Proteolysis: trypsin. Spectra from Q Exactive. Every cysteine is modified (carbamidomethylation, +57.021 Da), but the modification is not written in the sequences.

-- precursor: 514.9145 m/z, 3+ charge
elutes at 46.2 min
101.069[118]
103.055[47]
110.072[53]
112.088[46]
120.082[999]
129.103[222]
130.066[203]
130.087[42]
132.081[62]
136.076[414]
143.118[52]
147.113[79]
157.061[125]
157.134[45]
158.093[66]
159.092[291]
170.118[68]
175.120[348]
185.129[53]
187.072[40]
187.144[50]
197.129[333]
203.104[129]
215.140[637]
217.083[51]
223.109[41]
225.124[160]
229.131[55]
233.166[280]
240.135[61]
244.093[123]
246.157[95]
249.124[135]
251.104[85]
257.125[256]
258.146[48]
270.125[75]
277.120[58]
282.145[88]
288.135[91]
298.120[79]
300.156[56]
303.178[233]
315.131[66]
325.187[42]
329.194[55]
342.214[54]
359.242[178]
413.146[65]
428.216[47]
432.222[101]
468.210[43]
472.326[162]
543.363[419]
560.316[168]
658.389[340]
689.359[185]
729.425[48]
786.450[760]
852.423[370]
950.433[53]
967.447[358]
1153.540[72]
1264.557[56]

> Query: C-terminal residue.
Arginine (R)

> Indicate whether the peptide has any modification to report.
Negative.

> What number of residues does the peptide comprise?
Length: 11 residues.

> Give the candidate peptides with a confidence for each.
1. LFEWDYEKEQR: secure

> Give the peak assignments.
175.120 (y1) | 303.178 (y2) | 432.222 (y3) | 560.316 (y4) | 689.359 (y5) | 852.423 (y6) | 967.447 (y7) | 1153.540 (y8) | 158.093 (y1-NH3) | 1264.557 (y9-H2O) | 233.166 (a2) | 112.088 (imm(R-NH3)) | 120.082 (imm(F)) | 136.076 (imm(Y)) | 159.092 (imm(W))
Probably mixed in: EIGADALLAR/2 at m/z 514.79, with 246.157 (y2) | 300.156 (b3) | 359.242 (y3) | 472.326 (y4) | 543.363 (y5) | 658.389 (y6) | 729.425 (y7) | 786.450 (y8)